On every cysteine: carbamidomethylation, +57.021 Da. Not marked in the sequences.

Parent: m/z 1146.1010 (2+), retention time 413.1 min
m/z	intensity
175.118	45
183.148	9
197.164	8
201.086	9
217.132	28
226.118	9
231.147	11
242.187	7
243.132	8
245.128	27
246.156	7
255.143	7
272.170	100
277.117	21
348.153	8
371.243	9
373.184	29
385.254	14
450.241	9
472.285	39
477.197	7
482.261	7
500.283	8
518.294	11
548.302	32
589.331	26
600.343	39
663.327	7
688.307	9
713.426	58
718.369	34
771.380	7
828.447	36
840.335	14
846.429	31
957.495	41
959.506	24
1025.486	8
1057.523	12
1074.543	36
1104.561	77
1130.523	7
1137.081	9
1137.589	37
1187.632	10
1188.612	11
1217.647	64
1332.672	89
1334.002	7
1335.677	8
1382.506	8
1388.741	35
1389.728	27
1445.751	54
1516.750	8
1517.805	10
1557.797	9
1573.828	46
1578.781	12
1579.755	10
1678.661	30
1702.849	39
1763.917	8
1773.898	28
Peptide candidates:
* KLFEAEQLDLFEDIQSLPR: secure, 99%
Elemental formula: C104H163N25O33 | Calculated mass: 2290.1845 Da | Mass error: +1.3 ppm | Backbone bonds with an ion: 16 of 18 | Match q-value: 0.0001
Annotation: y2 272.170, y11 1332.672, y9 1104.561, y10 1217.647, y6 713.426, y12 1445.751, y13 1573.828, y1 175.118, y8 957.495, y14 1702.849, y4 472.285, y5 600.343, parent-NH3++ 1137.589, b9 1074.543, y7 828.447, b6 718.369, b7 846.429, y15 1773.898, b5 589.331, b8 959.506, internal FE 277.117, y3 385.254, b9-NH3 1057.523, b4 518.294, b10 1187.632, parent-H2O++ 1137.081, internal EA 201.086, b3-H2O 371.243, internal FEA 348.153, b4-H2O 500.283, internal FEAE 477.197, b2 242.187, y2-NH3 255.143

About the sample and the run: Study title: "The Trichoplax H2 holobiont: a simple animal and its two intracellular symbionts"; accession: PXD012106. Sample organism: Trichoplax sp. H2. Proteolytic enzyme: trypsin. The mass spectrometer used was Q Exactive, with HCD as the fragmentation method.